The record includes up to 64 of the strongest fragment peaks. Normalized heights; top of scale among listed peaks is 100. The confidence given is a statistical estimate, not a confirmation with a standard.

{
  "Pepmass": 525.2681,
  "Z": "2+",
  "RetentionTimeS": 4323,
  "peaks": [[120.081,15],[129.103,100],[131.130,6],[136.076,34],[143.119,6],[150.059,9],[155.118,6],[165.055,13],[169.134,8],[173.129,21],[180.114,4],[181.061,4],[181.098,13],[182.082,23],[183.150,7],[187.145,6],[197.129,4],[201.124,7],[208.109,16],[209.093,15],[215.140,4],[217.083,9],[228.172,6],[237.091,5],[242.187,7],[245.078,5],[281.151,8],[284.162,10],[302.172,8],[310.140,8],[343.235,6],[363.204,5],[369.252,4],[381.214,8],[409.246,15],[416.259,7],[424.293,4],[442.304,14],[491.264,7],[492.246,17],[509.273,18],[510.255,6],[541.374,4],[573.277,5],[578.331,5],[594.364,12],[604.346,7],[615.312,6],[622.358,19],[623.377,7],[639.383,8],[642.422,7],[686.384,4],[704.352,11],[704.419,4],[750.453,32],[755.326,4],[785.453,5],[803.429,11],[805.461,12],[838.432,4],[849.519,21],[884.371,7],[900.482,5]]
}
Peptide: DETIRVVSM
Certainty: 90%
Mods: none
Calculated monoisotopic mass: 1048.5223 Da
Mass error: -0.6 ppm
Backbone bonds with an ion: 5 of 8
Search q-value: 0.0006
Protein: LIM domain-containing protein 1 (LIMD1, Q9UGP4)
Protein positions: 611-619
Organism: Homo sapiens
Order taken from the database: D1-E2, I4-R5
Ion assignments:
150.059	y1
217.083	a2
237.091	y2
245.078	b2
615.312	b5
704.419	y6
805.461	y7
900.482	b8

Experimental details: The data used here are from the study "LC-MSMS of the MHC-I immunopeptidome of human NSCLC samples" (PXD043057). Sample species: Homo sapiens. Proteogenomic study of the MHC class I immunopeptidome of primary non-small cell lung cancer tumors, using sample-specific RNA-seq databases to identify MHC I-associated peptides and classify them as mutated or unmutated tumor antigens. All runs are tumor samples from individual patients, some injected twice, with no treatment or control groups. Sample details: material: lung tumor tissue; clinical group: non-small cell lung carcinoma; extract: MHC class I immunoprecipitation (W6/32), eluted peptides. Note that the peptides were measured with no protease digestion. The data come from orbitrap.